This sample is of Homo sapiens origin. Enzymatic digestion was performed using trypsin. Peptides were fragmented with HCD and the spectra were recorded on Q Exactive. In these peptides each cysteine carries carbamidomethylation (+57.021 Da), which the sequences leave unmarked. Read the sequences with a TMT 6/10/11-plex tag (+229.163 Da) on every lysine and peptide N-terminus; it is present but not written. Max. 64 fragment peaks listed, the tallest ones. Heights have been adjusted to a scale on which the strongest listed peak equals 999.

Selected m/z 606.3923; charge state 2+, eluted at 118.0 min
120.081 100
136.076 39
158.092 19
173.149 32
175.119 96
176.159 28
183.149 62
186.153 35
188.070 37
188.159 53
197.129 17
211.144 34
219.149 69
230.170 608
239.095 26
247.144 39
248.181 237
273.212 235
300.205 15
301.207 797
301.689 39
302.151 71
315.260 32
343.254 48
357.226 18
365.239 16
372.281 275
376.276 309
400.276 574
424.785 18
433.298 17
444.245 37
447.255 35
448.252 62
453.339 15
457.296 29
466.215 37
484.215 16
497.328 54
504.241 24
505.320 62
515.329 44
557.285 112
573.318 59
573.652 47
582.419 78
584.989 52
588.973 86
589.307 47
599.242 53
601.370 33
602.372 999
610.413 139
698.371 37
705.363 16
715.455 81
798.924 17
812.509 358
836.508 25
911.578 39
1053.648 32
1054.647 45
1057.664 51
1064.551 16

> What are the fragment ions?
y3+ = 602.372 | b1+ = 301.207 | cleaved tag = 230.170 | b2+ = 400.276 | y5+ = 812.509 | y1+ = 376.276 | a2+ = 372.281 | a1+ = 273.212 | b4+ = 610.413 | y4+ = 715.455 | a4+ = 582.419 | internal-PI-CO = 183.149 | y2+ = 505.320 | b3+ = 497.328 | y6+ = 911.578 | internal-PI = 211.144 | b6+ = 836.508 | internal-VP = 197.129

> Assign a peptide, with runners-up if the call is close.
AVPIPEK
Est. probability: 99%

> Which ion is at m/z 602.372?
Peak m/z 602.372 -> y3+: the last 3 residues (PEK), charge 1+.

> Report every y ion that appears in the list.
y1, y2, y3, y4, y5 and y6.